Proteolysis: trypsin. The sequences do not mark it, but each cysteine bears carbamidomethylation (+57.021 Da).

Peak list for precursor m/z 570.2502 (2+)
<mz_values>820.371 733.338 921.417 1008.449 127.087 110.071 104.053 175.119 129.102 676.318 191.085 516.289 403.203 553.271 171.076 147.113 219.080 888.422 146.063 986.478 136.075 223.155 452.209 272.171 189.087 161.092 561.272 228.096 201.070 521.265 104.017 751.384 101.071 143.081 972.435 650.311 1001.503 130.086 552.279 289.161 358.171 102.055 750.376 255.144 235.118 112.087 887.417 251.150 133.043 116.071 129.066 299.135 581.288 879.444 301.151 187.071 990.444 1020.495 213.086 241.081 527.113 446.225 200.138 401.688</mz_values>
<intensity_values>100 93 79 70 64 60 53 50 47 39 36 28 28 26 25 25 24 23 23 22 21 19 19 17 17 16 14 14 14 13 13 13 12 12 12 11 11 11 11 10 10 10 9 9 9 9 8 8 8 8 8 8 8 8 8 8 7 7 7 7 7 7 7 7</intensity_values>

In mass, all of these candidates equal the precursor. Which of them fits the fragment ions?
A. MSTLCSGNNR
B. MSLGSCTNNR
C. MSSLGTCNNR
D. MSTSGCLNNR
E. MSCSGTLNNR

D - MSTSGCLNNR. Count the b and y ions that match: 7 for A, 6 for B, 6 for C, 10 for D and 7 for E.

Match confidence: very strong
Annotated peaks:
| m/z | ion |
|---|---|
| 104.05 | imm M |
| 112.09 | imm R-NH3 |
| 133.04 | imm C(cam) |
| 161.09 | int(ST-CO) |
| 171.08 | int(ST-H2O) |
| 175.12 | y1 |
| 189.09 | int(ST) |
| 191.09 | a2 |
| 201.07 | b2-H2O |
| 219.08 | b2 |
| 289.16 | y2 |
| 401.69 | y7-H2O++ |
| 403.20 | y3 |
| 452.21 | y8-H2O++ |
| 516.29 | y4 |
| 676.32 | y5 |
| 733.34 | y6 |
| 820.37 | y7 |
| 921.42 | y8 |
| 990.44 | y9-H2O |
| 1008.45 | y9 |